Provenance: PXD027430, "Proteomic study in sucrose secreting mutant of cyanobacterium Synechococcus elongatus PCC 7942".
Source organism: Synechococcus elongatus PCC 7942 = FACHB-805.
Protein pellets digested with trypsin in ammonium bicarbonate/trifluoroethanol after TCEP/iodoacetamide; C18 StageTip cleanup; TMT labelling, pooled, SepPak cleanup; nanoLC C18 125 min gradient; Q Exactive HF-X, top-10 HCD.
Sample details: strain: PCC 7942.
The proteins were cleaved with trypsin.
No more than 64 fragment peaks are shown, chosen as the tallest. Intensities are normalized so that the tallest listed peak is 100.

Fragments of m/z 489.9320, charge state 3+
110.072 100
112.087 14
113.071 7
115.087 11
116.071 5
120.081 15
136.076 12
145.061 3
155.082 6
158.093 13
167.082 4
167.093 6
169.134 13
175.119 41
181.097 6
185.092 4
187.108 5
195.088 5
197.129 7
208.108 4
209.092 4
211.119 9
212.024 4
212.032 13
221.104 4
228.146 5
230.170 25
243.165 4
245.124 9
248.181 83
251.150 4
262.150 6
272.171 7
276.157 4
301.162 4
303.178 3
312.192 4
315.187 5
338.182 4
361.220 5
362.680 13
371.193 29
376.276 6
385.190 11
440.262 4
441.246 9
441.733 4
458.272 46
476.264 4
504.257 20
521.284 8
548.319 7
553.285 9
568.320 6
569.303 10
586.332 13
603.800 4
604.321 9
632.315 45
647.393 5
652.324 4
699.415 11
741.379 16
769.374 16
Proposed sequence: ARFEQHLQPVSR
Confidence: confident
Formula: C64H102N22O18
Calculated monoisotopic mass: 1466.7742 Da
Error: -0.1 ppm
Matched intensity: 59%
Neutral mass: 1466.774 Da
Residues the ladder does not order: A1-R2, F3-E4
Assignments: 175.119 (y1), 262.150 (y2), 361.220 (y3), 458.272 (y4), 586.332 (y5), 699.415 (y6), 228.146 (b2), 504.257 (b4), 632.315 (b5), 769.374 (b6), 385.190 (b6++), 441.733 (b7++), 158.093 (y1-NH3), 245.124 (y2-NH3), 440.262 (y4-H2O), 441.246 (y4-NH3), 568.320 (y5-H2O), 569.303 (y5-NH3), 211.119 (b2-NH3), 476.264 (a4), 604.321 (a5), 741.379 (a6), 169.134 (int PV-CO), 187.108 (int VS), 197.129 (int PV), 251.150 (int HL), 110.072 (immonium H), 112.087 (immonium R-NH3), 120.081 (immonium F)